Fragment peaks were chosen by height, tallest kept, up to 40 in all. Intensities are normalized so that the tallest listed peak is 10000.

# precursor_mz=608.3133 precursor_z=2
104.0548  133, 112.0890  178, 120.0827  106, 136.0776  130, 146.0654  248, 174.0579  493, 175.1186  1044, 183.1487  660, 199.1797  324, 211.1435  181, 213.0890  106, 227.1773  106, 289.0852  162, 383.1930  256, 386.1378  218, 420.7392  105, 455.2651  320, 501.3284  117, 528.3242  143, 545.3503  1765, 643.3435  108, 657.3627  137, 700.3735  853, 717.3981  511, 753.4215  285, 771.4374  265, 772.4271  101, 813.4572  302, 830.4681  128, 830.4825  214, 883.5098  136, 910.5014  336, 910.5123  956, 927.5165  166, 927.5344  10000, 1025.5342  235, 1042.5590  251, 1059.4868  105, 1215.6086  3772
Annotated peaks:
mz,ion
175.12,y1
545.35,y4
717.40,y6
830.48,y7
927.53,y8
1042.56,y9
174.06,b1
289.09,b2
386.14,b3
528.32,y4-17
700.37,y6-17
813.46,y7-17
910.51,y8-17
455.27,y8-18(2+)
1025.53,y9-17
146.07,a1
1215.61,prec
183.15,internal PL-28
211.14,internal PL
383.19,internal DPLG
104.05,immonium M
Shortlist:
1) (+42.01)-MDPLGDTLRR	99%
PTMs: acetylation on the N-terminus
Error: +3.5 ppm
Intensity explained: 89%
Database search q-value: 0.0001
Protein match: Aldehyde dehydrogenase family 3 member B1 (ALDH3B1, P43353)
Location: 1-10
Observed mass: 1214.612 Da
Order not shown by the fragments: G5-D6, T7-R9

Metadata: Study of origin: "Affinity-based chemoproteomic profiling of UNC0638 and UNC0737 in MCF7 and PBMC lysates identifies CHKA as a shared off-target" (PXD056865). Sample organism: Homo sapiens. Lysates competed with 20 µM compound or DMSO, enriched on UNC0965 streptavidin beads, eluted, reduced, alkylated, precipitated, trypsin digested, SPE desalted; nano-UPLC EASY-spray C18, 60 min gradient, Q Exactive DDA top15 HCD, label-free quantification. The proteins were cleaved with trypsin. Instrument = Q Exactive. Charge deconvolution was applied to those fragments whose charge was readable.